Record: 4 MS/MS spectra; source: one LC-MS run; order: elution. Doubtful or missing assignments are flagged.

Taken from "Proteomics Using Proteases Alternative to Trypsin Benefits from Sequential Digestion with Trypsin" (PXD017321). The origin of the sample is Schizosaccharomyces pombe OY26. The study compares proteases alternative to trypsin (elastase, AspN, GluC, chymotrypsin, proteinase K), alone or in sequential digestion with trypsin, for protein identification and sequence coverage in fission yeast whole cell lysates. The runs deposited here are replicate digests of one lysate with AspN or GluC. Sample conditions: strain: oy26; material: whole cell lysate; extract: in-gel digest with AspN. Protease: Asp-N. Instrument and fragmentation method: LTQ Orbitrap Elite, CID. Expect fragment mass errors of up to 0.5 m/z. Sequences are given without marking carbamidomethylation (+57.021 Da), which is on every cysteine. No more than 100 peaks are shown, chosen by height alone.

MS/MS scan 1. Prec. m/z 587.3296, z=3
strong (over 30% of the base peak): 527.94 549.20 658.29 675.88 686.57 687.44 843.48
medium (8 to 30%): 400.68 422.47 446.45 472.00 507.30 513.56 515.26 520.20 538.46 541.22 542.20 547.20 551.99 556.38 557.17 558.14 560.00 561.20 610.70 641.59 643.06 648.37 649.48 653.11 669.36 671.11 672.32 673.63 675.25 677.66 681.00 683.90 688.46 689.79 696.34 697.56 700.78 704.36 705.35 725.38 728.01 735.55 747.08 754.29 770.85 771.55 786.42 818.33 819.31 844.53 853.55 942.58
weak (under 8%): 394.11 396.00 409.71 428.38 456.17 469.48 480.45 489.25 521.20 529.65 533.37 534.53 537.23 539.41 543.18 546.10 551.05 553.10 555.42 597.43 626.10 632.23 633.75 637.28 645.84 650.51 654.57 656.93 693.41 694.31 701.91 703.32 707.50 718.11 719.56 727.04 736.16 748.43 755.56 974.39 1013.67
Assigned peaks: 687.44 (y6+), 786.42 (y7+ +V), 843.48 (y8+ +G), 422.47 (y8++), 942.58 (y9+ +V), 472.00 (y9++), 1013.67 (y10+ +A), 507.30 (y10++), 549.20 (y15+++), 547.20 (b4+), 818.33 (b7+ +TVA), 974.39 (b9+ +VG), 537.23 (b10++ +V), 658.29 (b12++ +IK), 693.41 (b13++ +A), 669.36 (y6-H2O+), 688.46 (y6+ isotope), 819.31 (b7+ isotope), 844.53 (y8+ isotope)
Likeliest peptide: DM(ox)RQTVAVGVIKAVEK (very high, 99%)
Theoretical neutral mass: 1758.9662 Da
Residues whose order the peaks leave open: M2-Q4, T5-V6, I11-K12, V14-K16

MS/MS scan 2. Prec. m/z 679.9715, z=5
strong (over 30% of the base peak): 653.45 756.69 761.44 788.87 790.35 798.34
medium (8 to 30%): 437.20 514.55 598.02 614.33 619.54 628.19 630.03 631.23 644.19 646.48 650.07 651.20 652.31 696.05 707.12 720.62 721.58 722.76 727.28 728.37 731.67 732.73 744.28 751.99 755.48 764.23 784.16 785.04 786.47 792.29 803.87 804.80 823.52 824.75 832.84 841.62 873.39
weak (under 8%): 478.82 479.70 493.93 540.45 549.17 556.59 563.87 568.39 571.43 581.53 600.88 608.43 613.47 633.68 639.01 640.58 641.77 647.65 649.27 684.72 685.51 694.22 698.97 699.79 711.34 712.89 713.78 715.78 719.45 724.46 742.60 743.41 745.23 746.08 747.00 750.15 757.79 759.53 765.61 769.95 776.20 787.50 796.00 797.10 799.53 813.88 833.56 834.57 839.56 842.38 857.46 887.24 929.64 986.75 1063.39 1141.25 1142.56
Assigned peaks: 685.51 (y6+), 786.47 (y7+ +T), 514.55 (y10++ +AGL), 761.44 (y23+++), 873.39 (b7+), 437.20 (b7++), 650.07 (b11++), 756.69 (b13++ +GR), 751.99 (b21+++), 790.35 (b22+++ +D), 787.50 (y7+ isotope)
Likeliest peptide: DEKTVYHIQPSGRFVVGGPQGDAGLTGRKIIV isolated at M+1 (very high, 99%)
Theoretical neutral mass: 3393.8157 Da
Residues whose order the peaks leave open: D1-H7, I8-Q9, P10-S11, G12-R13, F14-G21, A23-L25, G27-V32

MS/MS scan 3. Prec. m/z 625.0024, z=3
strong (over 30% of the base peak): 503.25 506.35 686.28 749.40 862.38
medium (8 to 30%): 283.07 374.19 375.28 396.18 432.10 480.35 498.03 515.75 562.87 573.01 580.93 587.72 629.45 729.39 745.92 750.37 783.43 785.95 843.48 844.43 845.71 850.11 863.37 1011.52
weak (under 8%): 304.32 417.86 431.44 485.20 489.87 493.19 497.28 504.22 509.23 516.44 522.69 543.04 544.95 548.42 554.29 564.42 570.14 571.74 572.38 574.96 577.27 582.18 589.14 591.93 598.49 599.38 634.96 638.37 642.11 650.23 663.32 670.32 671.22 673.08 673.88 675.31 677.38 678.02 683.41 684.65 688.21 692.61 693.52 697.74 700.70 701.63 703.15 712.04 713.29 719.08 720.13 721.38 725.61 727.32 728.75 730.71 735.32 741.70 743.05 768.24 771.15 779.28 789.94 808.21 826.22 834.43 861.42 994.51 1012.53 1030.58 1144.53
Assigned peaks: 374.19 (y3+ +AQR), 503.25 (y4+ +Q(deam)), 729.39 (y6+ +LL), 843.48 (y7+ +N), 1011.52 (y9+ +PA), 506.35 (y9++), 562.87 (y10++ +L), 650.23 (b6+), 749.40 (b7+ +V), 375.28 (b7++), 862.38 (b8+ +L), 432.10 (b8++), 480.35 (b9++ +P), 1030.58 (b10+ +A), 515.75 (b10++), 1144.53 (b11+ +N), 573.01 (b11++), 629.45 (b12++ +L), 686.28 (b13++ +L), 785.95 (b15++ +Q(deam)A), 850.11 (b16++ +Q), 485.20 (y4-H2O+), 504.22 (y4+ isotope), 863.37 (b8+ isotope)
Likeliest peptide: DGYRSAVLPANLLQ(deam)AQR (high, 95%)
Theoretical neutral mass: 1871.9854 Da
Residues whose order the peaks leave open: D1-A6

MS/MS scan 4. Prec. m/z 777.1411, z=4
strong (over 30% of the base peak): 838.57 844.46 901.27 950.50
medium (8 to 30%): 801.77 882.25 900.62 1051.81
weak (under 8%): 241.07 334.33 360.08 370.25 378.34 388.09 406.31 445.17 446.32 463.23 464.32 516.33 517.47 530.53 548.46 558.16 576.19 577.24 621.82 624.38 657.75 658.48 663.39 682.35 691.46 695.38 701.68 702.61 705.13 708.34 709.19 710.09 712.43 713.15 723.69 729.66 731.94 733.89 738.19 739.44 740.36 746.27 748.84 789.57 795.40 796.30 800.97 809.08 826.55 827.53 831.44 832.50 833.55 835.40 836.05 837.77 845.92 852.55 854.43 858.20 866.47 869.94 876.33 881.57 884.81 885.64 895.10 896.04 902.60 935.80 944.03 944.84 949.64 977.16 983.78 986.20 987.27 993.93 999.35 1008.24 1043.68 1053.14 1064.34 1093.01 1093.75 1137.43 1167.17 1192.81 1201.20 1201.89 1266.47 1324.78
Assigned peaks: 516.33 (y5+), 835.40 (y16++), 935.80 (y18++ +TV), 986.20 (y19++ +T), 1051.81 (y20++ +M), 701.68 (y20+++), 844.46 (y24+++), 882.25 (y25+++ +I), 901.27 (y26+++ +G), 463.23 (b4+), 576.19 (b5+ +I), 388.09 (b3-H2O+), 445.17 (b4-H2O+), 464.32 (b4+ isotope), 517.47 (y5+ isotope), 577.24 (b5+ isotope)
Likeliest peptide: (ac)-DTFGIEEGLMTTVHATTATQKTVDGPSKK (moderate, 80%)